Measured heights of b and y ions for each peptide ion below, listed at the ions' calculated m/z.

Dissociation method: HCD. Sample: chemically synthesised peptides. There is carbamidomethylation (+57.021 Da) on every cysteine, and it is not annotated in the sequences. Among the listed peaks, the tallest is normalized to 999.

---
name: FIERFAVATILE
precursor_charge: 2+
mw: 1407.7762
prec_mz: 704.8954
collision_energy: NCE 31
ms2:
  148.060: 280  # y1
  261.145: 999  # y2
  374.229: 40  # y3
  382.708: 20  # b6++
  467.761: 80  # b8++
  475.276: 20  # y4
  518.285: 150  # b9++
  546.313: 50  # y5
  693.372: 20  # b5
  716.419: 20  # y7
  764.409: 130  # b6
  863.487: 190  # y8
  934.515: 230  # b8
  1035.562: 589  # b9
  1148.646: 609  # b10
  1261.730: 50  # b11

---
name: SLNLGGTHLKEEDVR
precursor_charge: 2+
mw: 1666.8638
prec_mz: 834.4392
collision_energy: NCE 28
ms2:
  175.119: 77  # y1
  274.187: 999  # y2
  315.166: 154  # b3
  620.818: 154  # y11++
  677.360: 154  # y12++
  734.381: 230  # y13++
  775.394: 77  # y6
  888.479: 154  # y7
  1025.537: 77  # y8
  1183.607: 77  # y10
  1240.628: 307  # y11
  1394.691: 615  # b13

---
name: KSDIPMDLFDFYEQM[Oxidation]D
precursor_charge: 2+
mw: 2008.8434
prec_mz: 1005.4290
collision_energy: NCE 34
ms2:
  134.045: 20  # y1
  216.134: 60  # b2
  281.080: 999  # y2
  331.161: 230  # b3
  409.139: 330  # y3
  444.245: 679  # b4
  538.181: 60  # y4
  581.776: 20  # b10++
  655.310: 40  # b11++
  672.339: 120  # b6
  701.245: 80  # y5
  787.365: 190  # b7
  801.363: 30  # b13++
  900.450: 130  # b8
  1047.518: 110  # b9
  1162.545: 140  # b10
  1309.613: 80  # b11
  1472.677: 20  # b12

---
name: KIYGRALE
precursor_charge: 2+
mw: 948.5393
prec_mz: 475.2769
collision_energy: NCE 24
ms2:
  148.060: 50  # y1
  242.186: 140  # b2
  401.750: 110  # b7++
  405.250: 20  # b3
  411.229: 20  # y7++
  545.304: 110  # y5
  689.409: 10  # b6
  708.367: 999  # y6
  802.493: 20  # b7
  821.452: 529  # y7

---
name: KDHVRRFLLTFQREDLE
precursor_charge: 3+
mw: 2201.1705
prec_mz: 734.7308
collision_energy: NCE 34
ms2:
  148.060: 999  # y1
  244.129: 210  # b2
  261.145: 421  # y2
  381.188: 105  # b3
  396.733: 368  # b6++
  470.267: 53  # b7++
  526.809: 263  # b8++
  583.351: 105  # b9++
  633.875: 158  # b10++
  636.358: 263  # b5
  661.315: 210  # y5
  707.409: 316  # b11++
  771.439: 316  # b12++
  783.917: 210  # y12++
  789.374: 368  # y6
  792.459: 158  # b6
  936.442: 526  # y7
  971.524: 421  # b15++
  1037.490: 789  # y8
  1150.574: 316  # y9
  1263.658: 158  # y10
  1410.726: 105  # y11

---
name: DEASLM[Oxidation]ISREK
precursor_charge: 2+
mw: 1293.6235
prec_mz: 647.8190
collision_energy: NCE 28
ms2:
  147.113: 176  # y1
  245.077: 940  # b2
  276.155: 118  # y2
  316.114: 411  # b3
  403.146: 294  # b4
  432.257: 118  # y3
  446.750: 176  # y7++
  490.266: 529  # y8++
  516.230: 59  # b5
  519.289: 470  # y4
  525.784: 999  # y9++
  590.306: 470  # y10++
  632.373: 470  # y5
  663.265: 118  # b6
  779.408: 529  # y6
  892.492: 294  # y7
  979.524: 353  # y8
  1050.561: 176  # y9
  1148.525: 118  # b10

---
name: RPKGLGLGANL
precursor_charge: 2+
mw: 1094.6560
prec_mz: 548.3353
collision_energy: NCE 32
ms2:
  132.102: 110  # y1
  246.145: 470  # y2
  254.161: 230  # b2
  305.195: 10  # b6++
  317.182: 40  # y3
  361.737: 70  # b7++
  374.203: 50  # y4
  382.256: 100  # b3
  390.248: 60  # b8++
  425.767: 280  # b9++
  439.278: 40  # b4
  482.788: 999  # b10++
  487.287: 20  # y5
  544.309: 30  # y6
  552.362: 200  # b5
  609.383: 160  # b6
  722.467: 350  # b7
  779.489: 240  # b8
  842.509: 40  # y9
  850.526: 669  # b9
  939.562: 20  # y10
  964.569: 150  # b10

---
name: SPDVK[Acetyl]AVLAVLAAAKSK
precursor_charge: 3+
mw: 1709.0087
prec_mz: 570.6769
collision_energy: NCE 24
ms2:
  147.113: 21  # y1
  185.092: 137  # b2
  234.145: 74  # y2
  288.179: 53  # y6++
  300.119: 168  # b3
  344.721: 252  # y7++
  362.240: 53  # y3
  370.203: 53  # b7++
  394.255: 147  # y8++
  399.187: 126  # b4
  426.745: 252  # b8++
  429.774: 95  # y9++
  433.277: 168  # y4
  462.263: 515  # b9++
  486.316: 105  # y10++
  504.314: 484  # y5
  511.798: 452  # b10++
  535.850: 42  # y11++
  568.340: 305  # b11++
  569.293: 95  # b5
  575.351: 999  # y6
  603.858: 168  # b12++
  639.377: 42  # b13++
  640.330: 95  # b6
  656.422: 736  # y13++
  688.435: 683  # y7
  705.956: 315  # y14++
  739.398: 305  # b7
  763.469: 810  # y15++
  782.459: 42  # b16++
  787.504: 242  # y8
  811.996: 74  # y16++
  852.483: 221  # b8
  858.541: 210  # y9
  923.520: 547  # b9
  971.625: 84  # y10
  1022.588: 358  # b10
  1070.693: 21  # y11
  1141.730: 21  # y12

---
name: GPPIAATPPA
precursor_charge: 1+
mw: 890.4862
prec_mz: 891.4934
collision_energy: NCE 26
ms2:
  155.081: 20  # b2
  187.108: 40  # y2
  252.134: 40  # b3
  284.160: 849  # y3
  365.218: 60  # b4
  385.208: 130  # y4
  436.255: 130  # b5
  507.293: 220  # b6
  527.282: 10  # y6
  608.340: 999  # b7
  705.393: 70  # b8

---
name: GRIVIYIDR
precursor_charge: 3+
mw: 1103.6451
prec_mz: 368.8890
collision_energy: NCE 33
ms2:
  175.119: 759  # y1
  214.130: 350  # b2
  283.650: 20  # y4++
  290.146: 330  # y2
  327.214: 400  # b3
  403.230: 709  # y3
  426.282: 999  # b4
  539.366: 410  # b5
  566.293: 779  # y4
  679.377: 70  # y5
  702.430: 50  # b6

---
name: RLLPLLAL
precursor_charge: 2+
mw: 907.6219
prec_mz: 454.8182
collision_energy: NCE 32
ms2:
  132.102: 290  # y1
  203.139: 290  # y2
  240.668: 50  # b4++
  270.192: 10  # b2
  383.277: 190  # b3
  593.413: 999  # b5
  706.497: 719  # b6
  777.535: 250  # b7

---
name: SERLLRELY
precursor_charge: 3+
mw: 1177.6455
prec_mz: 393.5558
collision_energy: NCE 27
ms2:
  182.081: 300  # y1
  187.095: 10  # b3++
  217.082: 10  # b2
  373.183: 40  # b3
  378.230: 120  # b6++
  442.751: 999  # b7++
  481.793: 140  # y7++
  499.293: 689  # b8++
  546.314: 190  # y8++
  580.309: 90  # y4
  599.351: 10  # b5
  693.393: 30  # y5

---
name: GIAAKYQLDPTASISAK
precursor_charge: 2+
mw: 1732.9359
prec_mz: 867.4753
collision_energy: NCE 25
ms2:
  147.113: 80  # y1
  171.113: 110  # b2
  218.150: 90  # y2
  242.150: 490  # b3
  305.182: 300  # y3
  313.187: 509  # b4
  418.266: 80  # y4
  441.282: 160  # b5
  505.298: 170  # y5
  576.335: 120  # y6
  579.811: 10  # b11++
  604.345: 390  # b6
  615.330: 20  # b12++
  647.338: 20  # y12++
  658.846: 30  # b13++
  677.383: 20  # y7
  711.385: 300  # y13++
  715.388: 30  # b14++
  732.404: 220  # b7
  746.904: 230  # y14++
  758.904: 20  # b15++
  774.436: 999  # y8
  782.422: 240  # y15++
  838.965: 10  # y16++
  845.488: 260  # b8
  889.463: 440  # y9
  960.515: 569  # b9
  1002.547: 360  # y10
  1130.605: 350  # y11
  1158.615: 20  # b11
  1229.652: 40  # b12
  1293.668: 629  # y12
  1316.684: 30  # b13
  1421.763: 80  # y13
  1429.769: 40  # b14
  1492.801: 30  # y14
  1516.801: 20  # b15
  1563.838: 10  # y15

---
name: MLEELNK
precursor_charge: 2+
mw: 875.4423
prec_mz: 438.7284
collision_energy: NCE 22
ms2:
  147.113: 20  # y1
  245.132: 280  # b2
  261.156: 50  # y2
  373.208: 40  # y6++
  374.174: 30  # b3
  374.240: 50  # y3
  503.217: 10  # b4
  503.282: 100  # y4
  616.301: 10  # b5
  632.325: 999  # y5
  745.409: 539  # y6